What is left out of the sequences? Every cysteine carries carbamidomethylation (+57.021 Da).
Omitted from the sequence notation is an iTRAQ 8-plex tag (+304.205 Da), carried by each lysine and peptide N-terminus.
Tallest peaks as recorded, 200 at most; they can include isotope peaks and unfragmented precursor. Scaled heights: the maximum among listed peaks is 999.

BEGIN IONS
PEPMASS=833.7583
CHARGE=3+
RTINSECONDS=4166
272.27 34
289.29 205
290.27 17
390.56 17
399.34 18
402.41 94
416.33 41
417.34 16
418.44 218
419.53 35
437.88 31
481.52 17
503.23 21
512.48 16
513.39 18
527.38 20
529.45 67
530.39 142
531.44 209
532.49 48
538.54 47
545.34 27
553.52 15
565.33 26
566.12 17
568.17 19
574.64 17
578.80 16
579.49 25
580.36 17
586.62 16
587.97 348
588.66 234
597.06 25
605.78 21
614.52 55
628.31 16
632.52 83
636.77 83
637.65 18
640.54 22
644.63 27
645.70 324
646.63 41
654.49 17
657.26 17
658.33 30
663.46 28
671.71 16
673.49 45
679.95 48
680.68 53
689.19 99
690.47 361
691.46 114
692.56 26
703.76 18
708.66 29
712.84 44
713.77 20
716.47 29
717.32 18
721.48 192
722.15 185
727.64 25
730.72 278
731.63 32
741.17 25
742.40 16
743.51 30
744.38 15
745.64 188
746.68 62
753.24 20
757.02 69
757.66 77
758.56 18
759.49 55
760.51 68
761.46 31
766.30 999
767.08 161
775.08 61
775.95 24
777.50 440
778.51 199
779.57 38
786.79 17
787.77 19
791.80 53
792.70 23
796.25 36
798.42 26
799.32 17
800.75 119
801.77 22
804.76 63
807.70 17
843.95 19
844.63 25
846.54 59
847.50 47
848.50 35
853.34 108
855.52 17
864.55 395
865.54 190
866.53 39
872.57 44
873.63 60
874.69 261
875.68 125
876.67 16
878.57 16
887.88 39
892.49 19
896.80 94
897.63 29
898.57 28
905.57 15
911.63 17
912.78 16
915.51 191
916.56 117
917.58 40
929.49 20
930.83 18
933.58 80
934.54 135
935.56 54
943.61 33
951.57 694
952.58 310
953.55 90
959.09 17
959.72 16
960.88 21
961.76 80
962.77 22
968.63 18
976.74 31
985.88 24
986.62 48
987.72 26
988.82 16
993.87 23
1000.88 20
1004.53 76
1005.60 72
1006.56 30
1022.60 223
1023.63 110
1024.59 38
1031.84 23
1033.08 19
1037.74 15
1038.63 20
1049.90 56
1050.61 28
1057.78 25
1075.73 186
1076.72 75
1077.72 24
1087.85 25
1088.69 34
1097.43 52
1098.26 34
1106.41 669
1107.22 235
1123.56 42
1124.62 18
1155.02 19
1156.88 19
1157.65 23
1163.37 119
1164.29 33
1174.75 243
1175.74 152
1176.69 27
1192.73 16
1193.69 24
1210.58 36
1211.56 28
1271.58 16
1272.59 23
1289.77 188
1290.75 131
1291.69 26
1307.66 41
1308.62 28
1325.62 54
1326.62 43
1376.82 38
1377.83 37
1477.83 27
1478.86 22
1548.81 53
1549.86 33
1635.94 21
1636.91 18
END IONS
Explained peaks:
289.29 → y(2) +NR
402.41 → y(3) +I
530.39 → y(4) +Q
690.47 → y(5) +C
777.50 → y(6) +S
864.55 → y(7) +S
951.57 → y(8) +S
1022.60 → y(9) +A
1123.56 → y(10) +T
1210.58 → y(11) +S
1325.62 → y(12) +D
663.46 → y(12)^2
418.44 → b(1) +I
531.44 → b(2) +L
632.52 → b(3) +T
745.64 → b(4) +L
874.69 → b(5) +E
961.76 → b(6) +S
1075.73 → b(7) +N
1174.75 → b(8) +V
587.97 → b(8)^2
1289.77 → b(9) +D
645.70 → b(9)^2
1376.82 → b(10) +S
689.19 → b(10)^2
1477.83 → b(11) +T
1635.94 → b(13) +AS
1106.41 → b(18)^2
1163.37 → b(19)^2 +N
272.27 → y(2)-17
759.49 → y(6)-18
760.51 → y(6)-17
846.54 → y(7)-18
933.58 → y(8)-18
614.52 → b(3)-18
727.64 → b(4)-18
1057.78 → b(7)-18
730.72 → b(11)-18^2
766.30 → b(12)-18^2
853.34 → b(14)-18^2
896.80 → b(15)-18^2
934.54 → y(17)^2 or y(8)-17
419.53 → b(1)+i
532.49 → b(2)+i
691.46 → y(5)+i
746.68 → b(4)+i
761.46 → y(6)-17+i
778.51 → y(6)+i
865.54 → y(7)+i
875.68 → b(5)+i
952.58 → y(8)+i
962.77 → b(6)+i
1023.63 → y(9)+i
1076.72 → b(7)+i
1124.62 → y(10)+i
1175.74 → b(8)+i
1211.56 → y(11)+i
1290.75 → b(9)+i
1326.62 → y(12)+i
1377.83 → b(10)+i
1478.86 → b(11)+i
1636.91 → b(13)+i
Rank 1: ILTLESNVDSTASSSCQINR
Conf.: 99%
Other candidates: nothing close
Mods: only the fixed ones; Monoisotopic mass: 2498.2589 Da; Share of listed intensity explained: 65%; Protein: Striatin (Strn, P70483); Precursor neutral mass: 2498.253 Da; Stretches of unproven order: none

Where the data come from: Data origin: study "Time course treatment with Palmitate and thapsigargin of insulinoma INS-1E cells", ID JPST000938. The biological material was derived from Rattus rattus. Proteins were subjected to digestion with trypsin. Instrument used: LTQ Orbitrap Velos. Fragmentation used: CID. Fragment tolerance: 0.5 m/z.